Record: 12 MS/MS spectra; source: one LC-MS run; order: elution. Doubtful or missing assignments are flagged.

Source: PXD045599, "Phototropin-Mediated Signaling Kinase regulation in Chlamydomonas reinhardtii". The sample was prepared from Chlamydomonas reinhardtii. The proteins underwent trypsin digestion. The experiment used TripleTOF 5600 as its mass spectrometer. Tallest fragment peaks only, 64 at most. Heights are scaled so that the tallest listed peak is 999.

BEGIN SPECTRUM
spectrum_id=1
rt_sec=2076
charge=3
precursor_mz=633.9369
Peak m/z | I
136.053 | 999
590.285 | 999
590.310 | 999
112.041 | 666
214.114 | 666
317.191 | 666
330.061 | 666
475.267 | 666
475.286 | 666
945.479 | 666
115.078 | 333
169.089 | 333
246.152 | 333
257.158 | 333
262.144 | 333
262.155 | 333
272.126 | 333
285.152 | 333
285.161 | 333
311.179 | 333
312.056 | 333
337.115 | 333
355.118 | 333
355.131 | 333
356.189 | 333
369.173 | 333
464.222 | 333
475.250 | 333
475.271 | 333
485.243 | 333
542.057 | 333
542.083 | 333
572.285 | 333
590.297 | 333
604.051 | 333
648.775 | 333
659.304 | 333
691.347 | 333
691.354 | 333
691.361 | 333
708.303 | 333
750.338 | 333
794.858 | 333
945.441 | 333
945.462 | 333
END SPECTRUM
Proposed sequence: AAAAAEGEGEGS[Phospho]QTDGTAAR
Confidence: 55%
Other contenders: AAAAAEGEGEGSQT[Phospho]DGTAAR, probability 40%
Same sequence; the site is what is uncertain.
Fragment ions, assuming the first:
- y(2)+, 246.15
- y(3)+, 317.19
- y(5)+, 475.27
- y(6)+, 590.29
- y(7)+, 691.35
- b(3)+, 214.11
- b(4)+, 285.15
- b(5)+, 356.19
- b(6)+, 485.24
- y(6)-H2O+, 572.29
- y(10)-H3PO4+, 945.44
- y(17)-H3PO4++, 794.86
- a(4)+, 257.16

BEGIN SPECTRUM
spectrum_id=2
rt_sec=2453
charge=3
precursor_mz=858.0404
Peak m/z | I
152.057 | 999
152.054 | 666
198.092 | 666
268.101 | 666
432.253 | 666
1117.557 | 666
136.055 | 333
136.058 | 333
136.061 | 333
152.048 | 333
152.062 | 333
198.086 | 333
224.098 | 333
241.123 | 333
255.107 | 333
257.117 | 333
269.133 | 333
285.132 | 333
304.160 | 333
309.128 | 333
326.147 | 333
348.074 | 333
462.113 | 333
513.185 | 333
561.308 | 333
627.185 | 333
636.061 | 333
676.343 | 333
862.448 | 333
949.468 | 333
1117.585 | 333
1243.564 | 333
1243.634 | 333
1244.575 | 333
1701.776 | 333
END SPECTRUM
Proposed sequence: AGSAGGAGDEAAGSTAGS[Phospho]PASSVDEKER
Confidence: 40%
Other contenders: AGS[Phospho]AGGAGDEAAGSTAGSPASSVDEKER, probability 10%; AGSAGGAGDEAAGST[Phospho]AGSPASSVDEKER, probability 5%; AGSAGGAGDEAAGS[Phospho]TAGSPASSVDEKER, probability 5%
Same sequence; the site is what is uncertain.
Fragment ions, assuming the first:
- y(2)+, 304.16
- y(3)+, 432.25
- y(4)+, 561.31
- y(5)+, 676.34
- y(7)+, 862.45
- y(8)+, 949.47
- y(10)+, 1117.56
- y(18)-H3PO4+, 1701.78
- b(3)-H2O+, 198.09
- b(5)-H2O+, 326.15

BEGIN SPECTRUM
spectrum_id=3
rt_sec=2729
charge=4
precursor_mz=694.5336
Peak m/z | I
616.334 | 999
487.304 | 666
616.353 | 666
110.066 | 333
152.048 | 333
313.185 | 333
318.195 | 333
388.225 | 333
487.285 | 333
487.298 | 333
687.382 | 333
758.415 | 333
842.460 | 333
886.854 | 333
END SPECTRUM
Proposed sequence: HS[Phospho]GTGQAGM[Oxidation]HSYDSDNEM[Oxidation]AAEVAAAR
Confidence: 25%
Other contenders: HSGTGQAGM[Oxidation]HS[Phospho]YDSDNEM[Oxidation]AAEVAAAR, probability 10%; HSGTGQAGM[Oxidation]HSYDS[Phospho]DNEM[Oxidation]AAEVAAAR, probability 10%; HSGT[Phospho]GQAGM[Oxidation]HSYDSDNEM[Oxidation]AAEVAAAR, probability 5%
Same sequence; the site is what is uncertain.
Fragment ions, assuming the first:
- y(4)+, 388.23
- y(5)+, 487.30
- y(6)+, 616.33
- y(7)+, 687.38
- y(8)+, 758.42
- internal-VAAA, 313.19

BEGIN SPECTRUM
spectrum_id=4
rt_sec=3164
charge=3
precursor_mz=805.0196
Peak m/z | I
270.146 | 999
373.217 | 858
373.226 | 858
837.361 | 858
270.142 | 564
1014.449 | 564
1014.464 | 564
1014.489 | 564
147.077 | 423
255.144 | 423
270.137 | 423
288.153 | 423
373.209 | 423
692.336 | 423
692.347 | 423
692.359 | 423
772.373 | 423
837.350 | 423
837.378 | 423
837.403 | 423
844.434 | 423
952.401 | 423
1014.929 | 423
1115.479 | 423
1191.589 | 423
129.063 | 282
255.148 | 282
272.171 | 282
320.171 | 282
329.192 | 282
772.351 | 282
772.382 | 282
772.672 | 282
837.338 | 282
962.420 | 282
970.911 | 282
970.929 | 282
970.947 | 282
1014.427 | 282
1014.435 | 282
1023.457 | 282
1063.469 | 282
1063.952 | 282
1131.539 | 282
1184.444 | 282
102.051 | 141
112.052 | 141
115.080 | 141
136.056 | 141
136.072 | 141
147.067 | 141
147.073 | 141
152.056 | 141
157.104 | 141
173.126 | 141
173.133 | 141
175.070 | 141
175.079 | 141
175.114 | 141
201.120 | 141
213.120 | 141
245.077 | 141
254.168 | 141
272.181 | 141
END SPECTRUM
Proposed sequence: SSISDDELRKS[Phospho]YDGYEDTPR
Confidence: 90%
Explained intensity: 29%
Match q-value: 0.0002
Order taken from the database: S4-D5, D6-S11, G14-D17, P19-R20
Fragment ions:
- y(2)+, 272.17
- y(3)+, 373.22
- y(7)+, 837.38
- y(8)+, 952.40
- y(9)+, 1115.48
- y(15)++, 962.42
- b(2)+, 175.07
- b(3)+, 288.15
- y(2)-NH3+, 255.14
- y(16)-H3PO4++, 970.93
- y(17)-H3PO4++, 1014.45
- b(3)-H2O+, 270.15
- a(2)+, 147.08
- p-H3PO4+++, 772.35

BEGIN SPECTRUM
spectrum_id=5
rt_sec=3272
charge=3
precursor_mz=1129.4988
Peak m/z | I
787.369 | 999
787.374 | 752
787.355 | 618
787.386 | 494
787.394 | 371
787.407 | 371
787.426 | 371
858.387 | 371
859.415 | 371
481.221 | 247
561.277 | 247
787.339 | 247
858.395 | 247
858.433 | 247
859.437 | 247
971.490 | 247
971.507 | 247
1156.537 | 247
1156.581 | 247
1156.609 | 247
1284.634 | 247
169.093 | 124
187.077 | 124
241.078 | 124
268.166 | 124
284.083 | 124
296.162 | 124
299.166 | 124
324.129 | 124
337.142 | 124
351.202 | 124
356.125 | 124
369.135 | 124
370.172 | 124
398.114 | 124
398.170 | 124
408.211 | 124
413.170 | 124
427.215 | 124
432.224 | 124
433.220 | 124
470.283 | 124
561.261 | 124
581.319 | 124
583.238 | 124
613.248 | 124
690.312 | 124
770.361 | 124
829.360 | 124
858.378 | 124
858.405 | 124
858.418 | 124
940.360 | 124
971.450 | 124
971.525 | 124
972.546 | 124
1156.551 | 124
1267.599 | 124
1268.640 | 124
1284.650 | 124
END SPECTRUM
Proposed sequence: LNGEGEGGDEQDM[Oxidation]EGGDEPAVQGQLAPEEQER
Confidence: 90%
Explained intensity: 19%
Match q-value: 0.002
Order taken from the database: L1-V21, G23-Q24, Q30-R32
Fragment ions:
- y(3)+, 432.22
- y(4)+, 561.26
- y(5)+, 690.31
- y(6)+, 787.36
- y(7)+, 858.40
- y(8)+, 971.49
- y(10)+, 1156.55
- y(11)+, 1284.63
- y(5)-NH3++, 337.14
- y(11)-NH3+, 1267.60
- b(6)-NH3+, 583.24
- b(10)-H2O+, 940.36

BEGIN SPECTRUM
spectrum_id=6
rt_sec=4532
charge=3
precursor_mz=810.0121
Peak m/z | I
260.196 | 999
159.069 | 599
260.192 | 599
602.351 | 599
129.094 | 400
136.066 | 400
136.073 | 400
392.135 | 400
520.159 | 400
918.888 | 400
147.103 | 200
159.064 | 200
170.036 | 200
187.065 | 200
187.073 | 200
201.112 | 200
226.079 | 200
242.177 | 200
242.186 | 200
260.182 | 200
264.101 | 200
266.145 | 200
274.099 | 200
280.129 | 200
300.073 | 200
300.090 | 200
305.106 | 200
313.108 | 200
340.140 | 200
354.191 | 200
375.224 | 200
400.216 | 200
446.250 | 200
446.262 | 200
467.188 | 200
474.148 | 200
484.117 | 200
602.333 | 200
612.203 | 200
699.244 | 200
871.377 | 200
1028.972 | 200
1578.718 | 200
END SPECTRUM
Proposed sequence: DASGYDSDDS[Phospho]DFDDLKGVADLK
Confidence: 30%
Other contenders: DASGYDS[Phospho]DDSDFDDLKGVADLK, probability 25%; DAS[Phospho]GYDSDDSDFDDLKGVADLK, probability 15%; DASGY[Phospho]DSDDSDFDDLKGVADLK, probability 15%
Same sequence; the site is what is uncertain.
Fragment ions, assuming the first:
- y(2)+, 260.20
- y(3)+, 375.22
- y(4)+, 446.26
- y(6)+, 602.35
- b(2)+, 187.07
- b(3)+, 274.10
- y(2)-H2O+, 242.19
- y(19)-H3PO4++, 1028.97
- b(4)-H2O+, 313.11
- imm(Y), 136.07

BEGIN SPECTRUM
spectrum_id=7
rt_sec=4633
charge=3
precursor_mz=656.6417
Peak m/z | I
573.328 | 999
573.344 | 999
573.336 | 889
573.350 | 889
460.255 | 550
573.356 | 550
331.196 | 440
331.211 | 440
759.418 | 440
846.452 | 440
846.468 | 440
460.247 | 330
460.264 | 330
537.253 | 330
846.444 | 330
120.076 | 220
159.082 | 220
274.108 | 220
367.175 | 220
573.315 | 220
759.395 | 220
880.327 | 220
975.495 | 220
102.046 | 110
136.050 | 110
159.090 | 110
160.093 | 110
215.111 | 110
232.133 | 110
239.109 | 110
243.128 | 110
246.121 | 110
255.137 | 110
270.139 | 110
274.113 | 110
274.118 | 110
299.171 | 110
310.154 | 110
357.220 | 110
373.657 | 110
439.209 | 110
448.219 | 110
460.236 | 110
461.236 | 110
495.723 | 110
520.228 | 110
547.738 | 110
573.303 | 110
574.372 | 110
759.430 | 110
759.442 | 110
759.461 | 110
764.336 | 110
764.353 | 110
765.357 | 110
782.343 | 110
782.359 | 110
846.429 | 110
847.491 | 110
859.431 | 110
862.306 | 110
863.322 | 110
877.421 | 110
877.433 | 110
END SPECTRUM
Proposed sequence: TAHGTS[Phospho]TSGLESWIEVGR
Confidence: 35%
Other contenders: TAHGT[Phospho]STSGLESWIEVGR, probability 30%; TAHGTST[Phospho]SGLESWIEVGR, probability 25%; TAHGTSTS[Phospho]GLESWIEVGR, probability 10%
Same sequence; the site is what is uncertain.
Fragment ions, assuming the first:
- y(3)+, 331.21
- y(4)+, 460.26
- y(5)+, 573.34
- y(6)+, 759.42
- y(7)+, 846.44
- y(8)+, 975.50
- y(10)++, 573.30
- b(3)+, 310.15
- b(4)+, 367.18
- b(9)+, 880.33
- y(2)-NH3+, 215.11
- b(6)-H3PO4+, 537.25
- b(9)-H3PO4+, 782.34
- b(9)-H2O+, 862.31
- b(10)-H3PO4++, 448.22
- imm(W), 159.09

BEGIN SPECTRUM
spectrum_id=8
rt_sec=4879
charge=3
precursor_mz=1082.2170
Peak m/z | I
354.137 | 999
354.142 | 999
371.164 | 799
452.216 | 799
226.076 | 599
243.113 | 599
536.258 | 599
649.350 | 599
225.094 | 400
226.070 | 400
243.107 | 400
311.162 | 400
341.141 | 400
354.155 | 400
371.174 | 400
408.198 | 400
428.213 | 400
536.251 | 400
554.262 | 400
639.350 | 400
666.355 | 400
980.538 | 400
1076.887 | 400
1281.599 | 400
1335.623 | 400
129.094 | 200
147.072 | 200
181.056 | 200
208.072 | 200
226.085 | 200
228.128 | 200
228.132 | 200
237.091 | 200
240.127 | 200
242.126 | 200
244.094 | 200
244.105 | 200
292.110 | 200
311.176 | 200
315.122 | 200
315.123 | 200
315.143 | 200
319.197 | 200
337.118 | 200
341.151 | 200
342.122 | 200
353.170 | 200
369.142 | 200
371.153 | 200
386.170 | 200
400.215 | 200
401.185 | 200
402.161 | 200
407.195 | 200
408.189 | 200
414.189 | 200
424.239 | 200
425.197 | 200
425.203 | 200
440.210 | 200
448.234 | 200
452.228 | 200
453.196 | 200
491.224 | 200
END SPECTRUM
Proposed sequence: QNQVTILANEAVSAENINPEEAKDAFETAK
Confidence: 60%
Fragment ions:
- y(3)+, 319.20
- y(4)+, 448.23
- y(6)+, 666.36
- y(12)+, 1335.62
- b(2)+, 243.11
- b(3)+, 371.16
- b(2)-H2O+, 225.09
- b(2)-NH3+, 226.09
- b(3)-NH3+, 354.14
- b(4)-H2O+, 452.23
- b(5)-NH3+, 554.26
- b(24)-NH3++, 1281.60
- internal-NPE, 341.14
- internal-SAEN, 402.16
- internal-LANE, 428.21

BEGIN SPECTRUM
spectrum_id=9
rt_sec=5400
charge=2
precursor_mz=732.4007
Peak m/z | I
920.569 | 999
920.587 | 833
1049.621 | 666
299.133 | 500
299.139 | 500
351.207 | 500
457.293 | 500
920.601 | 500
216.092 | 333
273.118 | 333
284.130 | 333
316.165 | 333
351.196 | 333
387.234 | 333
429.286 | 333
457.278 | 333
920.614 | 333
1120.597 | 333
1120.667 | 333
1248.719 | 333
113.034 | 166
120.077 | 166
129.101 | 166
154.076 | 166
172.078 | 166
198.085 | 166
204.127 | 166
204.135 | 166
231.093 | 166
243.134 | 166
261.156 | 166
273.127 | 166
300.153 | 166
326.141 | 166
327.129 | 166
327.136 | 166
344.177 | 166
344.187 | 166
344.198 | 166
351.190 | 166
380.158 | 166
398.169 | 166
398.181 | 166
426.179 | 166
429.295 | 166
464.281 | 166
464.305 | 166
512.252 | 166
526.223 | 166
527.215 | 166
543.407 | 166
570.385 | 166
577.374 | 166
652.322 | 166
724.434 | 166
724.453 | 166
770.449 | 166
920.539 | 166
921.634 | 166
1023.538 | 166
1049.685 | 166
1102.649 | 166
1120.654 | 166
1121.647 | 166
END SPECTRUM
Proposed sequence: TNGAAEPVFLLFGK
Confidence: 99%
Explained intensity: 31%
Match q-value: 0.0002
Order taken from the database: T1-N2, P7-V8, G13-K14
Fragment ions:
- y(2)+, 204.14
- y(3)+, 351.21
- y(4)+, 464.28
- y(5)+, 577.37
- y(6)+, 724.43
- y(8)+, 920.57
- y(9)+, 1049.62
- y(10)+, 1120.65
- y(12)+, 1248.72
- b(3)+, 273.12
- y(10)-H2O+, 1102.65
- b(2)-H2O+, 198.09
- b(4)-H2O+, 326.14
- b(4)-NH3+, 327.13
- b(5)-NH3+, 398.17
- b(6)-H2O+, 526.22
- b(6)-NH3+, 527.22
- internal-PVF, 344.20

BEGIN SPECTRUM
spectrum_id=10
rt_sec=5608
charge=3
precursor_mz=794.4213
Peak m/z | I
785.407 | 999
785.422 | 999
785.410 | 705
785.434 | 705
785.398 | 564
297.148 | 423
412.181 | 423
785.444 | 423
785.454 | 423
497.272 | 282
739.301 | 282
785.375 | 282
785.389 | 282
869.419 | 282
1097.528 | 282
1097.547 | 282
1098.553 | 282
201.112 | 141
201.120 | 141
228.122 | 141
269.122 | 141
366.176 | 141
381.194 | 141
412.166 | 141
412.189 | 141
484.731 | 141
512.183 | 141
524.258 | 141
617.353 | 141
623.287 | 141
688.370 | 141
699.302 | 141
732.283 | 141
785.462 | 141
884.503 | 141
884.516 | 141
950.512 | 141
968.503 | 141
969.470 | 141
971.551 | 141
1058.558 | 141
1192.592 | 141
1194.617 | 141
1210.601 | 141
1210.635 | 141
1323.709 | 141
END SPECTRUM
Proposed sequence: GGGGGLDNAGLVELLSSVPAGADLNK
Confidence: 90%
Explained intensity: 23%
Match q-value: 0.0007
Order taken from the database: G1-A9, G10-L11, A20-K26
Fragment ions:
- y(7)+, 688.37
- y(8)+, 785.41
- y(9)+, 884.50
- y(11)+, 1058.56
- b(9)+, 699.30
- b(11)+, 869.42
- b(12)+, 968.50
- b(13)+, 1097.53
- b(14)+, 1210.60
- b(15)+, 1323.71
- b(6)-H2O+, 381.19
- b(10)-NH3+, 739.30
- b(14)-H2O+, 1192.59

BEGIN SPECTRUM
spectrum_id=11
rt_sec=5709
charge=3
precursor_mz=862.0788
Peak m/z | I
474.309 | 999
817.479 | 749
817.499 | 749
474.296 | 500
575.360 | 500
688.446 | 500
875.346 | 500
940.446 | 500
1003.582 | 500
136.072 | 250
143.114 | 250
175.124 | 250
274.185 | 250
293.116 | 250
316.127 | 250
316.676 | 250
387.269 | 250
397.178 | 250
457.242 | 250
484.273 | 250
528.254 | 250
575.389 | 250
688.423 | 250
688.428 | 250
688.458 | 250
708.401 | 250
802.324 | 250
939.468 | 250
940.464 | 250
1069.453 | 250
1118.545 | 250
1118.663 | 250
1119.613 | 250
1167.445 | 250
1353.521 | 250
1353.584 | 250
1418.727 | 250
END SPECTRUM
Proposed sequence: VPGAPGS[Phospho]DGGYEEGLDWELTSLVR
Confidence: 50%
Other contenders: VPGAPGSDGGY[Phospho]EEGLDWELTSLVR, probability 40%
Same sequence; the site is what is uncertain.
Fragment ions, assuming the first:
- y(1)+, 175.12
- y(2)+, 274.19
- y(3)+, 387.27
- y(4)+, 474.31
- y(5)+, 575.36
- y(6)+, 688.43
- y(7)+, 817.48
- y(8)+, 1003.58
- b(10)+, 875.35
- b(12)+, 1167.45
- b(14)+, 1353.52
- b(12)-H3PO4+, 1069.45

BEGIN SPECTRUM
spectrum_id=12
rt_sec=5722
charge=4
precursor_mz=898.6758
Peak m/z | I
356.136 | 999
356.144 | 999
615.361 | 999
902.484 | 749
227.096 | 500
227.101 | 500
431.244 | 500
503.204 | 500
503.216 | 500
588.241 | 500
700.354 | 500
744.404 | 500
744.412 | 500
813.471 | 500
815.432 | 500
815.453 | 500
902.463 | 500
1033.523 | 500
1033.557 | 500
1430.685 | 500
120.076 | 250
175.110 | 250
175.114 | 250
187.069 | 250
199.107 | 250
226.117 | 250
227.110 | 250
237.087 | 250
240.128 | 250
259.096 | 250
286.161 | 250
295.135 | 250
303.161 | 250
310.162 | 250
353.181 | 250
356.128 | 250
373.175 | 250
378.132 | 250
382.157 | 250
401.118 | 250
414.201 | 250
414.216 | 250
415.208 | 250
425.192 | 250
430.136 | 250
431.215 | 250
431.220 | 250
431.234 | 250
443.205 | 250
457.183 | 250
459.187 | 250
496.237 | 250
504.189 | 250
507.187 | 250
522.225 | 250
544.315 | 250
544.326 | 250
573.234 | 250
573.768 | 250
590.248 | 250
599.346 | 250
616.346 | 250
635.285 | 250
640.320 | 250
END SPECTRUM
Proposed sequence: [Acetyl]-ATIDKEIFDDSTEDALPEEFSYMSAEAIQQR
Confidence: 85%
Explained intensity: 33%
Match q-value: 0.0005
Order taken from the database: A1-D4, I7-E19, F20-Y22, Q29-R31
Fragment ions:
- y(3)+, 431.23
- y(4)+, 544.32
- y(5)+, 615.36
- y(6)+, 744.40
- y(7)+, 815.43
- y(8)+, 902.46
- y(9)+, 1033.52
- y(12)+, 1430.69
- b(4)+, 443.21
- b(5)++, 286.16
- b(6)+, 700.35
- y(3)-NH3+, 414.22
- internal-PEE, 356.14
- internal-DKE, 373.18
- internal-FDD, 378.13
- internal-PEEF, 503.22
- internal-PEEFS, 590.25